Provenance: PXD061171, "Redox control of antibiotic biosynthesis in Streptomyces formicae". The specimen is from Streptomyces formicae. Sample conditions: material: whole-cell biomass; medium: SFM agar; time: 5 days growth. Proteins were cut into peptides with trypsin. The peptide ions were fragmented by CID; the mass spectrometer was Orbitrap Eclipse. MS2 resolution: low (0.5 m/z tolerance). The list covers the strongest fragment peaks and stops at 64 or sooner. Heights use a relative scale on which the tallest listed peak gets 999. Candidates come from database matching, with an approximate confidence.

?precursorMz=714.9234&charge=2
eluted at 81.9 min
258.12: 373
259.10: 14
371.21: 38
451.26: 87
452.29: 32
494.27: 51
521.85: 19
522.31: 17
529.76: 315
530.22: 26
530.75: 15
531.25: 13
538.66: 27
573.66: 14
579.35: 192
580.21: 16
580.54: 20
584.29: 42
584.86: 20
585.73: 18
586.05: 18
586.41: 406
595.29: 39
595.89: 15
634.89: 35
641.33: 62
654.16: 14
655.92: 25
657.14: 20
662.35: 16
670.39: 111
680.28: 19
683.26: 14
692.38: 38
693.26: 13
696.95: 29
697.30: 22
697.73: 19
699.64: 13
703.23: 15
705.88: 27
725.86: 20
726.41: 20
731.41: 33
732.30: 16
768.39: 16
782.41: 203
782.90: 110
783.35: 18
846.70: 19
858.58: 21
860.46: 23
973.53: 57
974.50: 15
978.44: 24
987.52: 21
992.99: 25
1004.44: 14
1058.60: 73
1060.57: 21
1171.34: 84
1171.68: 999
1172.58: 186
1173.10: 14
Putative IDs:
1. (+304.21)-LQAQLEALPAA: 90%
Monoisotopic mass: 1427.8309 Da | Precursor mass error: +1.0 ppm | Share of listed intensity explained: 40% | Backbone bonds with an ion: 4 of 10 | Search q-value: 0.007 | From protein: Valine--tRNA ligase (valS, A0A291Q8K4) | Protein positions: 864-874 | Protein's organism: Streptomyces formicae | Precursor neutral mass: 1427.832 Da | Order not fixed by the main ion series: L1-L5, P9-A11
Interpreted peaks:
258.12	y3
371.21	y4
705.88	precursor-H2O++
858.58	b5
987.52	b6
1058.60	b7
1171.68	b8
1172.58	b8 isotope